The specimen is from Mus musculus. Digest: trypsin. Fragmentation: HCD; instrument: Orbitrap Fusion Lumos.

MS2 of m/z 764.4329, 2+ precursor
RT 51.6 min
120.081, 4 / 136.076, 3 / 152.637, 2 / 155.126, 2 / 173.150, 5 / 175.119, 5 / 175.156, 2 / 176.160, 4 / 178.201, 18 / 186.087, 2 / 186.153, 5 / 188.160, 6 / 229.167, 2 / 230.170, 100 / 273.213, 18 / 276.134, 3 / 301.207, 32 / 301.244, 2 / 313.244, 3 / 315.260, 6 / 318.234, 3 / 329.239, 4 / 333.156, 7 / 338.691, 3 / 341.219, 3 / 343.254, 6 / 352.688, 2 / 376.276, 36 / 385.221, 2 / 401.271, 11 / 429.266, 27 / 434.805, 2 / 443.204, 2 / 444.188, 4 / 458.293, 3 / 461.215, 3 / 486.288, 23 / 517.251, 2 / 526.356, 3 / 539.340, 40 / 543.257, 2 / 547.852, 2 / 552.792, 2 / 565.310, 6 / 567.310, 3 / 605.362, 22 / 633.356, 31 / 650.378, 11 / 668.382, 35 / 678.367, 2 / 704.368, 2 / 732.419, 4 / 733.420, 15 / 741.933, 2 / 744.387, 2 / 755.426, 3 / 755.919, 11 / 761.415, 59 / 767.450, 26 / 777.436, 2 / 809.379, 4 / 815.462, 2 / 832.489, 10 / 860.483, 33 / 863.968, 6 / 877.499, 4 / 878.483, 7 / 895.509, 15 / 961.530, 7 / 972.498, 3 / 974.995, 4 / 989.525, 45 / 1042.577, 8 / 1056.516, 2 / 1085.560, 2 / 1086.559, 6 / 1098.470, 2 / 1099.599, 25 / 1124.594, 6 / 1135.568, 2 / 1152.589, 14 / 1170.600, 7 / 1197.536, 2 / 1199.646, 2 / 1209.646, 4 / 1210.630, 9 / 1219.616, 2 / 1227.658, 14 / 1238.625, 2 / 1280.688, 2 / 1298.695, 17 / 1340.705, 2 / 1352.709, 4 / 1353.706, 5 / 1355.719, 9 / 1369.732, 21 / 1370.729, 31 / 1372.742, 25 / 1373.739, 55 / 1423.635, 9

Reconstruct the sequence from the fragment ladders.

Precursor: m/z 764.4329; charge: 2+; neutral mass: 1526.851 Da.

For the y series, read from the C-terminus and start from water plus a proton (19.018):
y1 376.276: +357.258 = K(+229.16)
y2 539.340: +163.064 = Y
y3 668.382: +129.042 = E
y4 767.450: +99.068 = V
y5 895.509: +128.059 = Q
y6 1042.577: +147.068 = F
y7 1099.599: +57.022 = G
y8 1227.658: +128.059 = Q
Going from the last y ion to the whole peptide (MH+): 300.20 = A with the terminal +229.16

b ladder (N-terminus first), start = proton (1.007):
b1 301.207: +300.200 = A with the terminal +229.16
b2 429.266: +128.059 = Q
b3 486.288: +57.022 = G
b4 633.356: +147.068 = F
b5 761.415: +128.059 = Q
b6 860.483: +99.068 = V
b7 989.525: +129.042 = E
b8 1152.589: +163.064 = Y
From the final b ion to the full peptide (MH+, water subtracted): 357.26 = K(+229.16)

Calculated mass 1526.850 Da; matched peptide (tmt)-AQGFQVEYK(tmt).

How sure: very high
Identified fragments: y1 376.276, y2 539.340, y3 668.382, y4 767.450, y5 895.509, y6 1042.577, y7 1099.599, y8 1227.658, b1 301.207, b2 429.266, b3 486.288, b4 633.356, b5 761.415, b6 860.483, b7 989.525, b8 1152.589, y5-H2O 877.499, y5-NH3 878.483, y8-H2O 1209.646, y8-NH3 1210.630, b5-NH3 744.387, b7-NH3 972.498, b8-NH3 1135.568, a1 273.213, a2 401.271, a3 458.293, a4 605.362, a5 733.420, a6 832.489, a7 961.530, a8 1124.594, precursor-H2O++ 755.426, precursor-NH3++ 755.919, internal QG 186.087, internal FQ 276.134, internal QGF 333.156, internal QGFQ 461.215, imm. F 120.081, imm. Y 136.076, intact tag 230.170